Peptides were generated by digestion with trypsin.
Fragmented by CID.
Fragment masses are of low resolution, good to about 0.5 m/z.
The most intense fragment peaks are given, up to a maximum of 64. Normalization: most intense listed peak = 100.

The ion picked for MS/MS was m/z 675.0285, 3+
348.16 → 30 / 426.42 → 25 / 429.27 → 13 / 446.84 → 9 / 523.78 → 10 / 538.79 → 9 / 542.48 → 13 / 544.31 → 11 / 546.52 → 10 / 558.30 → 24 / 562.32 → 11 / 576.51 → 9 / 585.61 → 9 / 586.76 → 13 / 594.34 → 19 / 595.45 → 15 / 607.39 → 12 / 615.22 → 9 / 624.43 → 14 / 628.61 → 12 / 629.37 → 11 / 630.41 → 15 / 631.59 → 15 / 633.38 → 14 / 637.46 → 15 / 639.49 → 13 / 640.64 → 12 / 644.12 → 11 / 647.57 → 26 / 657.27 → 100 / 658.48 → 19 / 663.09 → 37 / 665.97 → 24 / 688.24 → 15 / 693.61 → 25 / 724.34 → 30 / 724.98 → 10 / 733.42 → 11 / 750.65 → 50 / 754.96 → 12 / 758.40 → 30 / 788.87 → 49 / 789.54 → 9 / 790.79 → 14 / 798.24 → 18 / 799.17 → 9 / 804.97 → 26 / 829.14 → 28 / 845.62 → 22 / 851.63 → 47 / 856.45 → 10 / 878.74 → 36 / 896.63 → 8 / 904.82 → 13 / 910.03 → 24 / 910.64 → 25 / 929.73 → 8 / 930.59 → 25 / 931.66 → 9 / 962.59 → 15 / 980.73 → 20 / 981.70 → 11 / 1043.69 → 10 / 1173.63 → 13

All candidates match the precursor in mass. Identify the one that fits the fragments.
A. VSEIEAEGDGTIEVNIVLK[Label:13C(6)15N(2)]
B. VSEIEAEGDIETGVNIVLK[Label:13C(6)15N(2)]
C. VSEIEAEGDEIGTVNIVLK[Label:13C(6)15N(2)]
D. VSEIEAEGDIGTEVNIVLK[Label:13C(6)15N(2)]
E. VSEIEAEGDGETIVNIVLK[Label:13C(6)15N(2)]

B, i.e. VSEIEAEGDIETGVNIVLK[Label:13C(6)15N(2)].

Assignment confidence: 0.99
Peak identities: b4 = 429.27, b5 = 558.30, y5-H2O = 576.51, y5 = 594.34, y12 2+ = 633.38, b12 2+ = 637.46, b13-H2O 2+ = 657.27, b13 2+ = 665.97, y6 = 693.61, y7 = 750.65, b7 = 758.40, y15 2+ = 798.24, b16 2+ = 829.14, y8 = 851.63, b17 2+ = 878.74, b9 = 930.59, b9 isotope = 931.66, y9 = 980.73, y9 isotope = 981.70, b10 = 1043.69